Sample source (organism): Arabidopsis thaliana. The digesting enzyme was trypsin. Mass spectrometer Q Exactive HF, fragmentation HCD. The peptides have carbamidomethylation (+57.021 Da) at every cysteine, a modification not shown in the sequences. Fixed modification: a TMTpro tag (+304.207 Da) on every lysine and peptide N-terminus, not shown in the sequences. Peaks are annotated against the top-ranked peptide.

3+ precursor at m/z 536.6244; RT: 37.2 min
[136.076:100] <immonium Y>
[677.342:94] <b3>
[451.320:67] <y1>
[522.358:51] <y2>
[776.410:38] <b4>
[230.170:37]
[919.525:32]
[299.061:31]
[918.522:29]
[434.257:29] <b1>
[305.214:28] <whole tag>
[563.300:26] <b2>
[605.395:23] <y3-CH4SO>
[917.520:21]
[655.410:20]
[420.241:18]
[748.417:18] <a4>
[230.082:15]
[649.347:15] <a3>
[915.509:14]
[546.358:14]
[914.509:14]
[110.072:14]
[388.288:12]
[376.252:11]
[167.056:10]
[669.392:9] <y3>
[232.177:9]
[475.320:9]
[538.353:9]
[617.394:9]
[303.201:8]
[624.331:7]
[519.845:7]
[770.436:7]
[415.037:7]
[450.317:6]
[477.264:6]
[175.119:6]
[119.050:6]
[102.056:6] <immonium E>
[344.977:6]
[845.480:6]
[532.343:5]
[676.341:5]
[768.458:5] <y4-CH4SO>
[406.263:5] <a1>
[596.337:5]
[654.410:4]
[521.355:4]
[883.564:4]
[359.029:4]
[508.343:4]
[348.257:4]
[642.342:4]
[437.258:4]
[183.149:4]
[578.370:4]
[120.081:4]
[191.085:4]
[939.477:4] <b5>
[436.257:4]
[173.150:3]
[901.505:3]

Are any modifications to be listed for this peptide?
Reportable modification: yes; oxidation on M6.

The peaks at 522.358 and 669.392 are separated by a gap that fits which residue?
It works out to 147.034, which fits methionine (M) with oxidation (residue mass 147.035).

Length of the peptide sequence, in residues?
Residue count: 8.

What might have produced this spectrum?
EENVYM[+15.9949]AK
Estimated probability: 0.99
Competing matches: none

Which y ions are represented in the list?
y1, y2 and y3.

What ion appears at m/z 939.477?
m/z 939.477: b5, the first 5 residues (EENVY), charge 1+.

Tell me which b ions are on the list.
b1, b2, b3, b4 and b5.

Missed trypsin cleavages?
No missed sites.